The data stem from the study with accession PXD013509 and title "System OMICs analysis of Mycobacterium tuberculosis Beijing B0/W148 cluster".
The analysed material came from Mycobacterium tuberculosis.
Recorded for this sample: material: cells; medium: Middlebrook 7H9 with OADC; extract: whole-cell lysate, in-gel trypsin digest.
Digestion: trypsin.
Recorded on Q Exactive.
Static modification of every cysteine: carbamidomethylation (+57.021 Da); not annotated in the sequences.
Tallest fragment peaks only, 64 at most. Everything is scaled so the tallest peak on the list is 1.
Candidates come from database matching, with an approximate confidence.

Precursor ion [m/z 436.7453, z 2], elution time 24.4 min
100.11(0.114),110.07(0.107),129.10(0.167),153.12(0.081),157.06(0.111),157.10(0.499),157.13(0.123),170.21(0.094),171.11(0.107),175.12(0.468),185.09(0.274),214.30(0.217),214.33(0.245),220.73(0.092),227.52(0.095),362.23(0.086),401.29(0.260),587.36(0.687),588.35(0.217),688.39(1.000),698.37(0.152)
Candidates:
- SPTGELLR, probability 99%
Modifications: none
Formula: C37H65N11O13
Theoretical neutral mass: 871.4763 Da
Precursor mass error: -0.3 ppm
Explained intensity: 64%
Cleavages seen: 4 of 7
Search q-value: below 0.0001
From protein: NAD-specific glutamate dehydrogenase (gdh, O53203)
Species: Mycobacterium tuberculosis
Neutral mass: 871.476 Da
Stretches of unproven order: S1-P2, G4-E5
Peaks accounted for: y6+ = 688.39, y5+ = 587.36, a2+ = 157.10, y1+ = 175.12, b2+ = 185.09, y3+ = 401.29, b7+ = 698.37